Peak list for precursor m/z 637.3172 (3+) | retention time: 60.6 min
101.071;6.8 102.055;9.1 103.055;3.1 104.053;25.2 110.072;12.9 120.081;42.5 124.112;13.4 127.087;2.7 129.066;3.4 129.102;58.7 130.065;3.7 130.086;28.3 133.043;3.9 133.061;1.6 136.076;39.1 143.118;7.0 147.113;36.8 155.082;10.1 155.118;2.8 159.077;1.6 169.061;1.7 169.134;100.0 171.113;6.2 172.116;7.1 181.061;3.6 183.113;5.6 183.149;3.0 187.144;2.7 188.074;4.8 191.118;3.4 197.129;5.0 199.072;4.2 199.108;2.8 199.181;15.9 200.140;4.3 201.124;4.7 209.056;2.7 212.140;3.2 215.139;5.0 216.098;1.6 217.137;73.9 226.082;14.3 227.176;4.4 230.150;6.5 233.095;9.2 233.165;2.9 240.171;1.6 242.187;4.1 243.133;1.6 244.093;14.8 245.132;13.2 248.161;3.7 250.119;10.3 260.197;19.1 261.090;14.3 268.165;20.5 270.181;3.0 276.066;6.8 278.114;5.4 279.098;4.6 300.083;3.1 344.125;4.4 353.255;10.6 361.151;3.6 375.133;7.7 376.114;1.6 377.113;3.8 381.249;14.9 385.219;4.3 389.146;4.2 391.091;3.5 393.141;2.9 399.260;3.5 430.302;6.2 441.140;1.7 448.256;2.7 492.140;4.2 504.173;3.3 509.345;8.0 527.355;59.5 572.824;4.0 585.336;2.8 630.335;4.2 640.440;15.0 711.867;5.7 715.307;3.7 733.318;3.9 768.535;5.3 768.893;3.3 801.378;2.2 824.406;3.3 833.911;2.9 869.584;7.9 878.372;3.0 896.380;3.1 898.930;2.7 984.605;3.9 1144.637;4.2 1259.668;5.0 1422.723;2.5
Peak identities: {"217.137": "a2+", "527.355": "y5+", "129.102": "y1-H2O+", "136.076": "Imm-Y", "147.113": "y1+", "130.086": "y1-NH3+", "104.053": "Imm-M", "268.165": "internal-LPG", "260.197": "y2+", "640.440": "y6+", "381.249": "internal-LPGL", "245.132": "b2+", "102.055": "Imm-E", "869.584": "y8+", "375.133": "internal-MEN", "430.302": "y4+", "711.867": "y12++", "768.535": "y7+", "1259.668": "y11+", "1144.637": "y10+", "492.140": "internal-DC[Carbamidomethyl]DT", "630.335": "y11++", "242.187": "y2-H2O+", "572.824": "y10++", "133.043": "Imm-C(cam)", "984.605": "y9+", "377.113": "internal-C[Carbamidomethyl]DT", "391.091": "internal-DC[Carbamidomethyl]D", "768.893": "y13++", "824.406": "y14-H2O++", "393.141": "internal-NYD", "898.930": "y15++", "187.144": "y3++", "1422.723": "y12+"}
Top candidate: IMENYDC[Carbamidomethyl]DTKLPGLLK, 99%
Modified residues: carbamidomethylation on C7
Calculated mass: 1908.9325 Da
Precursor error: -1.4 ppm
Bond coverage: 15 of 15
Species: Mus musculus
Observed mass: 1908.930 Da

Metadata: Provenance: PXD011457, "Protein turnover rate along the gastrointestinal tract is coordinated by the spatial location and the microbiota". Organism: Mus musculus. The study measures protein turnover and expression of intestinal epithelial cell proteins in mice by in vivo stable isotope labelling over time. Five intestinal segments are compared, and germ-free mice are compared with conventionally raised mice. The proteins were cleaved with trypsin. How were the ions fragmented? By HCD.